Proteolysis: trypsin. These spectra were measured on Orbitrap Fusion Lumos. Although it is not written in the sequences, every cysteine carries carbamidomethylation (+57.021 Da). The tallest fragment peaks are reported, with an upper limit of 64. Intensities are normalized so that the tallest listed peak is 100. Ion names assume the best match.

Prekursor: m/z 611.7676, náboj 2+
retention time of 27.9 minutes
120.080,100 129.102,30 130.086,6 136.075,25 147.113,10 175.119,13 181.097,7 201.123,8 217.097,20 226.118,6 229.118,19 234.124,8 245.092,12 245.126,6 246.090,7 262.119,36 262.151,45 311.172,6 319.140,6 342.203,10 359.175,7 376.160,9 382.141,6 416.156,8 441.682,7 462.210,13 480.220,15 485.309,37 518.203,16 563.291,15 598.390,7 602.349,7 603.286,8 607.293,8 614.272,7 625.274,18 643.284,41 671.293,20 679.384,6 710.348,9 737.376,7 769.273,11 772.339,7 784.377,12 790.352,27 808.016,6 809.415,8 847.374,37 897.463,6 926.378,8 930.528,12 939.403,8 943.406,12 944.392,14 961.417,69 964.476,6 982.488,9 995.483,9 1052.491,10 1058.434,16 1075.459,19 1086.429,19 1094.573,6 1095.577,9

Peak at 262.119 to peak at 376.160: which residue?
It works out to 114.041, which fits asparagine (N) (residue mass 114.043).

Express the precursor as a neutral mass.
1221.521 Da. Working: subtract the proton mass 1.00728 from the m/z, then multiply by 2.

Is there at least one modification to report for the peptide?
Yes, record dioxidation on W7.

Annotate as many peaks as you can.
F immonium = 120.080; Y immonium = 136.075; y1 = 175.119; a2 = 234.124; b2-NH3 = 245.092; y2-NH3 = 245.126; b2 = 262.119; y2 = 262.151; NGF internal = 319.140; b3 = 376.160; YW[Dioxidation] internal = 382.141; b4-NH3 = 416.156; y3-H2O = 462.210; y3 = 480.220; y4-H2O = 625.274; y4 = 643.284; y5-H2O = 772.339; y5 = 790.352; y6 = 847.374; y7-H2O = 943.406; y7-NH3 = 944.392; y7 = 961.417; y8-NH3 = 1058.434; y8 = 1075.459

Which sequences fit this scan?
FNNGFYW[Dioxidation]SR
Confidence: strong, 90%
Other candidates: nothing close